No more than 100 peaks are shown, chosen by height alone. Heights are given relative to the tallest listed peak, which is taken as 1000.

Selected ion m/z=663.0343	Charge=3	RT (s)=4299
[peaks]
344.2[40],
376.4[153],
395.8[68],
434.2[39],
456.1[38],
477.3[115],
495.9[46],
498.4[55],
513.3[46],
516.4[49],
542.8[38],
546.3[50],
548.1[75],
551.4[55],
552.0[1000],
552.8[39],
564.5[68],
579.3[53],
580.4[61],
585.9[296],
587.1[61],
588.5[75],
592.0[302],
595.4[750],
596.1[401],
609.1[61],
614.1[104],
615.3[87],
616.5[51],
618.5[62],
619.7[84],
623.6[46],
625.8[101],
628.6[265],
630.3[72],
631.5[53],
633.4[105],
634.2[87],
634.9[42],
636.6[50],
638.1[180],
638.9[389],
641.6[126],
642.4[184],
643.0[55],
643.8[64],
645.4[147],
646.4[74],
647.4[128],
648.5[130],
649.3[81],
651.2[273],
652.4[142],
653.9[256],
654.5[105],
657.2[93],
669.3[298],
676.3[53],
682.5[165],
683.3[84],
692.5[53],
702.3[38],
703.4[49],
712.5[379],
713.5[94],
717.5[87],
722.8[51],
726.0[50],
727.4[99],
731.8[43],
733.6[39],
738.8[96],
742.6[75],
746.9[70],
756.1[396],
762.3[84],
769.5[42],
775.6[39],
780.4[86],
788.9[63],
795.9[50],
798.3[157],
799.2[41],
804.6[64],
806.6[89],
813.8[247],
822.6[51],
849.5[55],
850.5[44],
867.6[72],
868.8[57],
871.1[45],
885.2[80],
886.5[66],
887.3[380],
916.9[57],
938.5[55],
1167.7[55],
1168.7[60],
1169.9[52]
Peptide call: LTFDSSFSPNTGK(+229.16)K(+229.16) - 99%
Elemental formula: C84[13C]8H145N19[15N]2O27
Share of listed intensity explained: 39%
Source protein: Non-selective voltage-gated ion channel VDAC1 (Vdac1, Q60932)
Location: 110-123
Protein's organism: Mus musculus
Observed mass: 1986.081 Da
Order taken from the database: L1-T2, P9-G12
Peak identities:
376.4 y1
477.3 b4
552.0 y6++
592.0 y12+++
595.4 y7++
651.2 b6
657.2 prec-H2O+++
669.3 y8++
712.5 y9++
733.6 y2
756.1 y10++
798.3 b7
799.2 b7 isotope
806.6 b13++
813.8 y11++
887.3 y12++

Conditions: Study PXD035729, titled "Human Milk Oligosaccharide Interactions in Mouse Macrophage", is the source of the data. In terms of species, the sample is from Mus musculus. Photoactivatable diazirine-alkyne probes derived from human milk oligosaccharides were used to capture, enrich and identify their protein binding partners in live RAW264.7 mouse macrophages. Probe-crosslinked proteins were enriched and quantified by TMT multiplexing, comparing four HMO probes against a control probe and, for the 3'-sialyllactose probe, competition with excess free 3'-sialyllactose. Sample details: strain: RAW 264.7; material: macrophage cells; extract: streptavidin enrichment of probe-crosslinked proteins. Proteins were subjected to digestion with trypsin. Fragmentation type: CID. Low-resolution MS/MS; allow 0.5 m/z on fragment masses.